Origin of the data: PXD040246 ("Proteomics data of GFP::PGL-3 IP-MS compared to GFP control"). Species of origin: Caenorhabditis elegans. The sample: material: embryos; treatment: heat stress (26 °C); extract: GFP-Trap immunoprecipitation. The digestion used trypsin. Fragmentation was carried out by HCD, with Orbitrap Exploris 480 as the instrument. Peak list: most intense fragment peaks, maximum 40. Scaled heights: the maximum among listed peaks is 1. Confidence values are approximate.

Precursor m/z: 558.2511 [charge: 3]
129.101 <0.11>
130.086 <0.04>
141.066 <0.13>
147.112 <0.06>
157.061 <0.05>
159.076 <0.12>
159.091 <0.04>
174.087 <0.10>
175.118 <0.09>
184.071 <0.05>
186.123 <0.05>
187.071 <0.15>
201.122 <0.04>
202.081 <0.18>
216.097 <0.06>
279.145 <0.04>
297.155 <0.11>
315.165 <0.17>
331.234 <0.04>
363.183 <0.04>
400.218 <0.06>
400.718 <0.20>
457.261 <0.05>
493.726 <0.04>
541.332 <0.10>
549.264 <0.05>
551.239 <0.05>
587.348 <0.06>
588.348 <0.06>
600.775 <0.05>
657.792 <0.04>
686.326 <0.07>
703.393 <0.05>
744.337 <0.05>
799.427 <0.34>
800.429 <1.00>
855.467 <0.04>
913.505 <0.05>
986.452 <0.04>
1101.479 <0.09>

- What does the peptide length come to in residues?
  Residue count: 14.

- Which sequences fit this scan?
  ADATNVN(+0.98)NWHWSEK (good, 95%)

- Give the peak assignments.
  129.10 y1-H2O
130.09 y1-NH3
147.11 y1
159.08 a2
159.09 Imm-W
187.07 b2
297.16 internal TNV-H2O
315.17 internal TNV
363.18 y3
493.73 y7^2
549.26 y4
551.24 y8^2
600.78 y9^2
657.79 y10^2
686.33 y5
986.45 y7
1101.48 y8

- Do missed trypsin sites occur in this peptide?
  Missed sites: 0.